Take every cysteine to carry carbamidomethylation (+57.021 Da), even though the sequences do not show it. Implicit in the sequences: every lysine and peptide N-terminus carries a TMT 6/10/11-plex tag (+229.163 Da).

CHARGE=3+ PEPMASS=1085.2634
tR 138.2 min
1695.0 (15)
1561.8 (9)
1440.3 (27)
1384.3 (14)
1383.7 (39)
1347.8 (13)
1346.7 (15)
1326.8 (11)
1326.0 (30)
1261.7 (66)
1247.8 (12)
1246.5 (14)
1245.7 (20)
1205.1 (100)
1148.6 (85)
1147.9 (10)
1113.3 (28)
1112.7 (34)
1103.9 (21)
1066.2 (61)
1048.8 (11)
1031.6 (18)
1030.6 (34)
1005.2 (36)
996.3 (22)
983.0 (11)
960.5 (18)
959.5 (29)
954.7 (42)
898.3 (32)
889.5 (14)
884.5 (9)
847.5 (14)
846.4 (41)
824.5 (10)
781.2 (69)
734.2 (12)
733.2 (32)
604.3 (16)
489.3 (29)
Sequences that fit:
- RGPTGVITTTMTDSFLTSQALLEDLK (99%)
Modified residues: only the fixed ones
Calculated mass: 3252.7681 Da
Error: +0.1 ppm
Intensity explained: 70%
Bond coverage: 12 of 25
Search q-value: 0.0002
Organism: Mus musculus
Order taken from the database: R1-D13, L25-K26
Annotated peaks:
1695.0 (15) ?
1561.8 (9) ?
1440.3 (27) ?
1384.3 (14) ?
1383.7 (39) b24^2+
1347.8 (13) y10 isotope
1346.7 (15) y10
1326.8 (11) ?
1326.0 (30) b23^2+
1261.7 (66) b22^2+
1247.8 (12) ?
1246.5 (14) y9 isotope
1245.7 (20) y9
1205.1 (100) b21^2+
1148.6 (85) ?
1147.9 (10) b20^2+
1113.3 (28) ?
1112.7 (34) b19^2+ or b9
1103.9 (21) b19-18^2+ or b19-17^2+
1066.2 (61) ?
1048.8 (11) b18^2+
1031.6 (18) y7 isotope
1030.6 (34) y7
1005.2 (36) b17^2+
996.3 (22) ?
983.0 (11) ?
960.5 (18) y6 isotope
959.5 (29) y6
954.7 (42) b16^2+
898.3 (32) b15^2+
889.5 (14) ?
884.5 (9) ?
847.5 (14) ?
846.4 (41) y5
824.5 (10) b14^2+
781.2 (69) b13^2+
734.2 (12) y4 isotope
733.2 (32) y4
604.3 (16) y3
489.3 (29) y2

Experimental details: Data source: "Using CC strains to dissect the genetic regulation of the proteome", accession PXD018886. The sample was prepared from Mus musculus. Sample details: material: liver; strain: Collaborative Cross inbred strains (mixed); mixed: 10 Collaborative Cross mice of both sexes plus pooled reference channel. The protease used was trypsin. These are CID spectra acquired on Orbitrap Fusion Lumos. MS2 resolution: low (0.5 m/z tolerance).